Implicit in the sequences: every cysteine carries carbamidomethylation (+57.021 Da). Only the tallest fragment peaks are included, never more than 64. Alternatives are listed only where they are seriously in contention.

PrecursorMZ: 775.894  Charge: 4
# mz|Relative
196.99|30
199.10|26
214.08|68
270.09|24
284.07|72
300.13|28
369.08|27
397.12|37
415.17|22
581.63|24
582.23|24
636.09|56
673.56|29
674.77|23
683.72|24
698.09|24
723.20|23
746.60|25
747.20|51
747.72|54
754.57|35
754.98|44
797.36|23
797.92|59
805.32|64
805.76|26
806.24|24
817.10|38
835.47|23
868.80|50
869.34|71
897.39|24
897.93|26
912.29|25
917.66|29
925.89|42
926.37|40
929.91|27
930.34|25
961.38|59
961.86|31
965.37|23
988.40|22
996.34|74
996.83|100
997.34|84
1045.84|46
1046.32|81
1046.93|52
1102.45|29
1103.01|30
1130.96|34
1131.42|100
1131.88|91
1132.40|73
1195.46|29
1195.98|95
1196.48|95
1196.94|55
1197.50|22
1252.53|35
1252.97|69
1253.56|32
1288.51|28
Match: VNTPDAIEGLVAALKDESDRTENGGYPLR (prob. 99%)
PTMs: none
Chemical formula: C132H214N38O48
Calculated mass: 3099.5473 Da
Intensity explained: 33%
Cleavages seen: 11 of 28
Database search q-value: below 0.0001
Protein match: PBS lyase HEAT-like repeat (Tery_5047, Q10UW9)
Protein positions: 49-77
Organism: Trichodesmium erythraeum
Order not fixed by the main ion series: V1-N2, P4-A6, L14-K15, D16-S18, D19-R29
Matched peaks: b2 (214.08); y2-H2O (270.09); y19(3+) (698.09); b15(2+) (747.20); y21(3+) (754.57); y14(2+) (805.32); y23(3+) (835.47); y15(2+) or b17(2+) (868.80); b9 (897.39); b18(2+) (912.29); y16(2+) (925.89); y26(3+) (929.91); y9-H2O (988.40); y18(2+) (996.83); y19(2+) (1046.32); y20(2+) (1103.01); y21(2+) (1131.42); y22(2+) (1195.98); y23(2+) (1252.53)

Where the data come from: Sample organism: Trichodesmium erythraeum IMS101. Experimental condition: strain: IMS101. Digestion: trypsin. For these measurements the instrument was Orbitrap Fusion. Fragment m/z values are accurate only to about 0.5.